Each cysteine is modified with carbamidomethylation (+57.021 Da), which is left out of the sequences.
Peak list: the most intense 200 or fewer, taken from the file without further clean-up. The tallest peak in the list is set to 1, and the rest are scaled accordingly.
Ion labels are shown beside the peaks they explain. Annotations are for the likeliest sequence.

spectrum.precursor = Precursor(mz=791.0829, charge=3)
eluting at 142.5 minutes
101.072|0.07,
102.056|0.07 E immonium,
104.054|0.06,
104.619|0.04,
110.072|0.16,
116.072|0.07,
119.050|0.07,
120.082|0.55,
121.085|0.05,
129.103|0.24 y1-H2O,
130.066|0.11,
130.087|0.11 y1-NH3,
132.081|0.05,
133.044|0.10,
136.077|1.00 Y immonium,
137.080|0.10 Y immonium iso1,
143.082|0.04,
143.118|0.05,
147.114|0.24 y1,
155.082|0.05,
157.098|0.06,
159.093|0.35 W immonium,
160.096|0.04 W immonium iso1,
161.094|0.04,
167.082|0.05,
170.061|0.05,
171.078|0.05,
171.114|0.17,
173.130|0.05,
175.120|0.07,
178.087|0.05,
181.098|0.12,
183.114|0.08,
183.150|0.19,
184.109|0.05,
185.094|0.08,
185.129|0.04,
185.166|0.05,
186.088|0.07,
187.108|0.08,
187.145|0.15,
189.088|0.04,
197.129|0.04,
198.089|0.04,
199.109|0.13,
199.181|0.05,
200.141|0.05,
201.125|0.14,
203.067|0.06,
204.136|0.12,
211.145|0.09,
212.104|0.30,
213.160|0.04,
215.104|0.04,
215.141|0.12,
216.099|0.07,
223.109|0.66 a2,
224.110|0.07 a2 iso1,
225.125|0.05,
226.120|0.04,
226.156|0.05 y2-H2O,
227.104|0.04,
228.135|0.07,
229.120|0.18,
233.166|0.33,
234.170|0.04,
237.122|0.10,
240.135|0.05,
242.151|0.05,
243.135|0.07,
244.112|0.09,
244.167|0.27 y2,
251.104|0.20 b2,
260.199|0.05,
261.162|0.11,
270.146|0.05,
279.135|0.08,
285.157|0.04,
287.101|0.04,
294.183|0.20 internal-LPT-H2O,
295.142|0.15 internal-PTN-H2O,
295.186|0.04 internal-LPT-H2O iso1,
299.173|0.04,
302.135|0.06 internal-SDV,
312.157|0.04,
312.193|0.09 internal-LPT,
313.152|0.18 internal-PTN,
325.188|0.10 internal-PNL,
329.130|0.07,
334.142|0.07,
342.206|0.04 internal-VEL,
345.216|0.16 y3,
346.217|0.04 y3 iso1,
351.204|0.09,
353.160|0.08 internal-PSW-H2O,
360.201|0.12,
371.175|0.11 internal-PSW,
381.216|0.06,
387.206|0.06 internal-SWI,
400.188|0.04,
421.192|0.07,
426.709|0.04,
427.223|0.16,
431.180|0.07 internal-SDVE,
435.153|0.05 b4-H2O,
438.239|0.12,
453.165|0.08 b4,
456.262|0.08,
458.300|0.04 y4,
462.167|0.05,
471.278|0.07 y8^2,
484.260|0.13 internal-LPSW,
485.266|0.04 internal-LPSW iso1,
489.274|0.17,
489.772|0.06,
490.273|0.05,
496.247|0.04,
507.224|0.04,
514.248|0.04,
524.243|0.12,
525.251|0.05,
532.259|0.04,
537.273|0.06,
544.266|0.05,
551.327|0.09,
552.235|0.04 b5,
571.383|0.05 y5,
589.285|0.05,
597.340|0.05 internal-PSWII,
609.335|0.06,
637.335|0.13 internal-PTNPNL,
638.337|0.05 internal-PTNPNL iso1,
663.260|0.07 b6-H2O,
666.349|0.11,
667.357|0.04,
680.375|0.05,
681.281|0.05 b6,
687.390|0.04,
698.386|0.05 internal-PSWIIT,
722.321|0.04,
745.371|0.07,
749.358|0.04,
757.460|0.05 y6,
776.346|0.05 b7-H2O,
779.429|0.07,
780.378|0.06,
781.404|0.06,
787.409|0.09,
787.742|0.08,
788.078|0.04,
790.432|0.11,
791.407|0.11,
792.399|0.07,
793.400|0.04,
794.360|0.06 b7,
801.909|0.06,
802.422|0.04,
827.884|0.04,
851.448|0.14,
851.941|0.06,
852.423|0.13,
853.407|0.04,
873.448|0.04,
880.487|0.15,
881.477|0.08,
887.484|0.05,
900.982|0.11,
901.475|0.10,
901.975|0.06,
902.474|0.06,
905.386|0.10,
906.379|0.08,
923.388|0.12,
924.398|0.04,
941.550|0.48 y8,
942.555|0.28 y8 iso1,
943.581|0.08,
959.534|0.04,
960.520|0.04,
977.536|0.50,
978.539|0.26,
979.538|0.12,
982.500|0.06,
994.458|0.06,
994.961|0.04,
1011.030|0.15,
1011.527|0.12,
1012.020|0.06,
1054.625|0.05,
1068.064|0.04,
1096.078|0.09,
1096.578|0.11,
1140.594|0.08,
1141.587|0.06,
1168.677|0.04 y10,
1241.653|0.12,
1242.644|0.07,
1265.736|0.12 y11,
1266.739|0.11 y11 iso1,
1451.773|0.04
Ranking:
* SYSDVELPTNPNLPSWIITPK, 90%
Modifications: none; Chemical formula: C109H167N25O34; Error: +6.8 ppm; Intensity explained: 35%; Bonds covered: 14 of 20; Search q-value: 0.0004; Protein: COX assembly mitochondrial protein (CAALFM_C201720CA, Q5ALU3); Position in protein: 11-31; Protein's organism: Candida albicans; Order not shown by the fragments: S1-Y2, S3-D4, P8-N10, N12-L13, P14-S15
Looks chimeric with: FICSVDNSPITYPTLDLSFGK (3+, m/z 792.06): 204.136 -> y2, 261.162 -> b2, 351.204 -> y3, 421.192 -> b3, 438.239 -> y4, 666.349 -> y6, 722.321 -> b6, 779.429 -> y7, 880.487 -> y8, 977.536 -> y9, 1140.594 -> y10, 1241.653 -> y11

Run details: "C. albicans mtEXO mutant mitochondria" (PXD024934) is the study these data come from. The analysed material came from Candida albicans. The sample: material: isolated mitochondria; extract: FASP trypsin digest. Protein cleavage by trypsin. For these measurements the instrument was LTQ Orbitrap Elite and fragmentation was done by HCD.